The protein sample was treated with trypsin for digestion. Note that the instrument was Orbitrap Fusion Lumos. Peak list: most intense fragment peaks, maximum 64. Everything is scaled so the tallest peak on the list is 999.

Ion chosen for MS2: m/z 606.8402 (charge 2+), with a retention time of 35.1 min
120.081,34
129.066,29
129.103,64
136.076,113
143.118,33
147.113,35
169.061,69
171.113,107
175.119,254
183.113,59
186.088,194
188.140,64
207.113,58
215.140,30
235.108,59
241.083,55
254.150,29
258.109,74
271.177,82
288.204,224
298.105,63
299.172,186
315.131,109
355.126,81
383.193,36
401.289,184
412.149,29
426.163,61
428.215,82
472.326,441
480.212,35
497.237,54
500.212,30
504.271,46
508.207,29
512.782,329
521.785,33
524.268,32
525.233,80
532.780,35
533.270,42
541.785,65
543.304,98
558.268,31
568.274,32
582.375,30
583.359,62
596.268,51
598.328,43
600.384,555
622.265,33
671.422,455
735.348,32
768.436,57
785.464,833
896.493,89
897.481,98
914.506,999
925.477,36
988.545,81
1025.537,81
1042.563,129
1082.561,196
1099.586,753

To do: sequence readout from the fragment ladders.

Converting the precursor at m/z 606.8402 (2+) to neutral mass gives 1211.666 Da.

The y ions, taken from the C-terminus, build up from water plus a proton (19.018):
y1 175.119: +156.101 = R
y2 288.204: +113.085 = L/I
y3 401.289: +113.085 = L/I
y4 472.326: +71.037 = A
y5 600.384: +128.058 = Q
y6 671.422: +71.038 = A
y7 785.464: +114.042 = N
y8 914.506: +129.042 = E
y9 1042.563: +128.057 = Q
y10 1099.586: +57.023 = G
How far from the last y ion to MH+? 113.09 = L/I

Beginning at a proton (1.007), read the b ions from the N-terminus:
b2 171.113: +170.106 = a gap consistent with A + V, or G + L/I
b3 299.172: +128.059 = Q
b4 428.215: +129.043 = E
b ion 925.477: +497.262 = a stretch that the mass alone does not identify
Taking water and the last b ion from MH+ leaves 269.19 = a gap consistent with L/I + R

The peptide matched here is LGQENAQALLR; its mass is calculated as 1211.662 Da. The masses do not tell L from I, so that choice is not read from the ladders.

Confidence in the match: 0.99
Peaks accounted for: 143.118 [a2], 171.113 [b2], 175.119 [y1], 186.088 [GQ internal], 258.109 [QE internal], 271.177 [a3], 288.204 [y2], 299.172 [b3], 315.131 [GQE internal], 401.289 [y3], 428.215 [b4], 472.326 [y4], 512.782 [y9-H2O++], 521.785 [y9++], 525.233 [b5-NH3], 541.785 [y10-NH3++], 583.359 [y5-NH3], 596.268 [b6-NH3], 598.328 [precursor-NH3++], 600.384 [y5], 671.422 [y6], 768.436 [y7-NH3], 785.464 [y7], 896.493 [y8-H2O], 897.481 [y8-NH3], 914.506 [y8], 925.477 [b9], 1025.537 [y9-NH3], 1042.563 [y9], 1082.561 [y10-NH3], 1099.586 [y10]